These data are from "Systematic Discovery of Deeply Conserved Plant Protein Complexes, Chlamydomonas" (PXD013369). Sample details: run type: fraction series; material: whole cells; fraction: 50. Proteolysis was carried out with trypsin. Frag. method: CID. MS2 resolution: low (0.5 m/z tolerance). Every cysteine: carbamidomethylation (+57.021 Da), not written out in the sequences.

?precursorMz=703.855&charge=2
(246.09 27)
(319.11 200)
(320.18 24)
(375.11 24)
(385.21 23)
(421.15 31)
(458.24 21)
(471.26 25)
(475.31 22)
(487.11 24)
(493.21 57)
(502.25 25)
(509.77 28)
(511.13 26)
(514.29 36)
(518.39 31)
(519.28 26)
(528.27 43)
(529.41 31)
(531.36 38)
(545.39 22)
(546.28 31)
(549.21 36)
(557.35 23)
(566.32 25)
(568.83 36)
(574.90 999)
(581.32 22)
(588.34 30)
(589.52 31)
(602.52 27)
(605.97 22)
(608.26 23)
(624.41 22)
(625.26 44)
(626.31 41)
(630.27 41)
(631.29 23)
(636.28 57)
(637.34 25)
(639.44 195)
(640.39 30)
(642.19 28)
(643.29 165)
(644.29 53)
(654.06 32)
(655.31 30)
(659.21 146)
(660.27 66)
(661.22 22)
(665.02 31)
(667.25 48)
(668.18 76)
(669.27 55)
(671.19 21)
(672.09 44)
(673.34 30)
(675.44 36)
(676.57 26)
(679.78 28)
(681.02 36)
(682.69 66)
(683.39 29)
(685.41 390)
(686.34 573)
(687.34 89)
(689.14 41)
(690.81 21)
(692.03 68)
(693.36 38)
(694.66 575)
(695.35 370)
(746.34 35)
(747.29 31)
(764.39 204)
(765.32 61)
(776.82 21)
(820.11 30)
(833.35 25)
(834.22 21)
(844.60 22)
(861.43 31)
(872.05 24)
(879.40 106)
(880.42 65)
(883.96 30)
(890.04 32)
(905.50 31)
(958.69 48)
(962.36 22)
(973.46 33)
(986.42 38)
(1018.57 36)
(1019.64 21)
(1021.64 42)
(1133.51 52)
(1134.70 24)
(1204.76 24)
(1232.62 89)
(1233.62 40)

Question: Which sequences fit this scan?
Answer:
1. EEIRDQSQFVR (99%)

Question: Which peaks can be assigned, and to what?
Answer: 574.90 y9^2; 694.66 prec-18^2; 764.39 y6; 319.11 y5^2; 639.44 y10^2; 643.29 b5; 879.40 y7; 1232.62 b10; 880.42 y7 iso1; 765.32 y6 iso1; 636.28 y5; 644.29 b5 iso1; 1133.51 b9; 625.26 b5-18; 528.27 b4; 1233.62 b10 iso1; 986.42 b8; 549.21 y4; 746.34 y6-18; 861.43 y7-18; 421.15 y3; 637.34 y5 iso1; 1134.70 b9 iso1